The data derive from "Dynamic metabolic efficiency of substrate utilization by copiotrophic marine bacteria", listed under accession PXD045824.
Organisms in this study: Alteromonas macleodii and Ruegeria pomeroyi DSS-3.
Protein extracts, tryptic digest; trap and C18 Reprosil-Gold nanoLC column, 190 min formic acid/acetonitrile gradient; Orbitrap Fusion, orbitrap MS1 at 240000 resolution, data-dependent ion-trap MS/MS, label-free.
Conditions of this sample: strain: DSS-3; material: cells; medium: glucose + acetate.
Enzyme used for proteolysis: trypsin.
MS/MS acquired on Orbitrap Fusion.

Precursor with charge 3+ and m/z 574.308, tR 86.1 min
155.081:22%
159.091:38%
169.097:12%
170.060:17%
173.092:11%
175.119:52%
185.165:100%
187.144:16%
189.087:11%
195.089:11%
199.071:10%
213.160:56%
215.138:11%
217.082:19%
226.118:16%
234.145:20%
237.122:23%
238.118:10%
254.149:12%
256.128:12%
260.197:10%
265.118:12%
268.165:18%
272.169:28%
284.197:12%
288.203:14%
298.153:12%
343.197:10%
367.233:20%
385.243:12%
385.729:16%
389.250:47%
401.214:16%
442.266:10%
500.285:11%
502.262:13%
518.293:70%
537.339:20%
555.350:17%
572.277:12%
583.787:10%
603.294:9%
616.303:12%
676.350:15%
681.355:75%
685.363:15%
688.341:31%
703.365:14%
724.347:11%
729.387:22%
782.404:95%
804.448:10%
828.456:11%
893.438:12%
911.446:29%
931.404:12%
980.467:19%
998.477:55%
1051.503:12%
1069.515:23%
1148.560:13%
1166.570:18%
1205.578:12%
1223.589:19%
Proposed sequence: IVATLGPASETYETIR
Confidence: 99%
Chemical formula: C76H125N19O26 | Monoisotopic mass: 1719.9043 Da | Bonds covered: 14 of 15 | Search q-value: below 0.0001 | From protein: Pyruvate kinase (pyk, Q5LMG3) | Residues: 9-24 | Neutral mass: 1719.902 Da | Order taken from the database: I1-V2
Peak annotations:
155.081:22% "internal GP"
159.091:38% "?"
169.097:12% "internal PA"
170.060:17% "?"
173.092:11% "internal AT"
175.119:52% "y1"
185.165:100% "a2"
187.144:16% "internal TL-CO"
189.087:11% "internal SE-CO"
195.089:11% "?"
199.071:10% "internal SE-H2O"
213.160:56% "b2"
215.138:11% "internal TL"
217.082:19% "internal SE"
226.118:16% "internal GPA"
234.145:20% "?"
237.122:23% "internal TY-CO"
238.118:10% "internal PAS-H2O"
254.149:12% "?"
256.128:12% "internal PAS"
260.197:10% "?"
265.118:12% "internal TY"
268.165:18% "internal LGP"
272.169:28% "?"
284.197:12% "b3"
288.203:14% "y2"
298.153:12% "?"
343.197:10% "internal ATLG"
367.233:20% "b4-H2O"
385.243:12% "b4"
385.729:16% "?"
389.250:47% "y3"
401.214:16% "?"
442.266:10% "?"
500.285:11% "y4-H2O"
502.262:13% "?"
518.293:70% "y4"
537.339:20% "b6-H2O"
555.350:17% "b6"
572.277:12% "?"
583.787:10% "y10(2+)"
603.294:9% "y11-H2O(2+)"
616.303:12% "?"
676.350:15% "?"
681.355:75% "y5"
685.363:15% "?"
688.341:31% "?"
703.365:14% "?"
724.347:11% "?"
729.387:22% "?"
782.404:95% "y6"
804.448:10% "?"
828.456:11% "?"
893.438:12% "y7-H2O"
911.446:29% "y7"
931.404:12% "?"
980.467:19% "y8-H2O"
998.477:55% "y8"
1051.503:12% "y9-H2O"
1069.515:23% "y9"
1148.560:13% "y10-H2O"
1166.570:18% "y10"
1205.578:12% "y11-H2O"
1223.589:19% "y11"
Probably co-isolated: SGVEGGQIGHVVFGHVINTEPR (4+, m/z 573.05): y2 (272.169); y3 (401.214); y4 (502.262); y5 (616.303); y6 (729.387); y7 (828.456)